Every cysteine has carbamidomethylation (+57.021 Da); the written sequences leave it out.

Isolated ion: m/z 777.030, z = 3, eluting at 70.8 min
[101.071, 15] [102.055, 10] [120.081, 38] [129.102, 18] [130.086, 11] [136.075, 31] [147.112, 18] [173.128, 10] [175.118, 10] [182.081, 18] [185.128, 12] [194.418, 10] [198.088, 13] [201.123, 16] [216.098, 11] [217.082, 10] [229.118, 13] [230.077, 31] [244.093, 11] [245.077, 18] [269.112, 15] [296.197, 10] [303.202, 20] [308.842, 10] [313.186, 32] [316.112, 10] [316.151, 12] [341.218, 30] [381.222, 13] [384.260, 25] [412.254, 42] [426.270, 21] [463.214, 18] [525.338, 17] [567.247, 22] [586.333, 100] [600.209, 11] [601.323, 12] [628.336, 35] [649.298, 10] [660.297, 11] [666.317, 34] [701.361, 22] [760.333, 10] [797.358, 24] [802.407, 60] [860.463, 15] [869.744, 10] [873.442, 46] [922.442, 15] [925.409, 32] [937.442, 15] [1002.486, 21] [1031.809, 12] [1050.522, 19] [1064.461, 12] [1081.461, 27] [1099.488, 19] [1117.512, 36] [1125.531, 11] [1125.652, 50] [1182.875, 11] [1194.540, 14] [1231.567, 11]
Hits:
* DNISHVMQSSLDEATDPWGVK - very high
Modified residues: none; Calculated monoisotopic mass: 2328.0692 Da; Cleavages seen: 14 of 20; Source protein: Mechanosensory protein 2-like (LOC116304173, A0A6P8IU55)
Labelled peaks:
mz,ion
101.071,Imm-Q
102.055,Imm-E
129.102,y1-H2O
130.086,y1-NH3
147.112,y1
173.128,IS-CO internal
198.088,QS-H2O internal
201.123,IS internal
216.098,QS internal
217.082,TD internal
229.118,LD internal
230.077,b2
245.077,DE internal
303.202,y3
316.112,DEA internal
316.151,SLD internal
463.214,b8 2+
567.247,b5
586.333,y5
649.298,b6-NH3
666.317,b6
701.361,y6
797.358,b7
802.407,y7
873.442,y8
925.409,b8
1002.486,y9
1081.461,b10-H2O
1099.488,b10
1117.512,y10

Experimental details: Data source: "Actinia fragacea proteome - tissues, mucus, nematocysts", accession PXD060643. The sample originates from Actinia fragacea. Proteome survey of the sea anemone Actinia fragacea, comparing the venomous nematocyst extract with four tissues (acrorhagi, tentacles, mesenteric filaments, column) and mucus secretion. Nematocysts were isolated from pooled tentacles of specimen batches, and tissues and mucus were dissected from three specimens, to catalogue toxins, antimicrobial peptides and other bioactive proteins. The sample: material: nematocysts; extract: SDT buffer protein extract, trypsin digest. Digestion was done with trypsin. Instrument = Q Exactive HF.